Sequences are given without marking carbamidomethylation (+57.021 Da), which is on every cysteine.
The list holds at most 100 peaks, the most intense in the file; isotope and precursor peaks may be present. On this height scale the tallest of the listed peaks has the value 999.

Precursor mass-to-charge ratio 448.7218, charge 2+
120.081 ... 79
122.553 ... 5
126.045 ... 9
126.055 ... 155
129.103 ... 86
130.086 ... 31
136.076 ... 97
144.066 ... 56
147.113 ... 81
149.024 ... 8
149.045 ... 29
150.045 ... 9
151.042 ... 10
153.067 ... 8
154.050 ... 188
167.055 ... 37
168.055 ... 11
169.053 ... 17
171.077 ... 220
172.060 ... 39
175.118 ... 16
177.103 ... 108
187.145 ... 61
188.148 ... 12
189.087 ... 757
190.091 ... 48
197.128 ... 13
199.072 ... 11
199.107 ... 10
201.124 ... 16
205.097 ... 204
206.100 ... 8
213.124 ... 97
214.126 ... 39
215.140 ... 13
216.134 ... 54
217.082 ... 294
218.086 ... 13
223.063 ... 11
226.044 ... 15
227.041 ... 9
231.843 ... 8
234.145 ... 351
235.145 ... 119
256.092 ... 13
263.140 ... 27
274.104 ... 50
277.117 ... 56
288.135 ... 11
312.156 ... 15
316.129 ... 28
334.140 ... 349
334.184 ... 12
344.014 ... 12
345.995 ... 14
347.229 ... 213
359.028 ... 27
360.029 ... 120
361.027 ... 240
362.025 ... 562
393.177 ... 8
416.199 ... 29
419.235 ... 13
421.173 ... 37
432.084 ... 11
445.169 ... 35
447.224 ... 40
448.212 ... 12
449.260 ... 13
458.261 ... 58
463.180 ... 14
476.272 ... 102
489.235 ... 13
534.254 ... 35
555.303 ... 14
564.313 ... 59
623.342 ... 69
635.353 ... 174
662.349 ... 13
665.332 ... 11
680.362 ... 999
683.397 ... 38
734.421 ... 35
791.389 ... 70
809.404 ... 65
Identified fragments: 680.36: y6, 189.09: a2, 234.15: y2, 334.14: int(EGF), 217.08: b2, 347.23: y3, 205.10: int(GF), 177.10: int(GF-28), 476.27: y4, 129.10: y1-18, 147.11: y1, 120.08: imm F, 791.39: y7-18, 623.34: y5, 809.40: y7, 458.26: y4-18, 277.12: int(FE), 216.13: y2-18, 274.10: b3, 190.09: a2 isotope, 447.22: int(GFEI), 421.17: b4, 130.09: y1-17, 316.13: int(EGF-18), 201.12: int(IS), 463.18: int(EGFE), 662.35: y6-18, 256.09: b3-18, 218.09: b2 isotope, 199.07: b2-18, 393.18: a4, 206.10: int(GF) isotope
Interpretation: SEGFEISK, 99%
Calculated mass: 895.4287 Da | Precursor error: +0.4 ppm | Share of listed intensity explained: 60% | Precursor neutral mass: 895.429 Da | Order not shown by the fragments: none

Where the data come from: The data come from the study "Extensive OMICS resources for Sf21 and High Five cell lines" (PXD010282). The study covers Spodoptera frugiperda and Trichoplusia ni. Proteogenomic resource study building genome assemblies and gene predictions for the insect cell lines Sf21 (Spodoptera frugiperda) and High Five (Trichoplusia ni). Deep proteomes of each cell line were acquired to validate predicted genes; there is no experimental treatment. The peptides result from digestion with trypsin. Processing: isotope clusters collapsed and converted to charge 1; other peaks left as measured.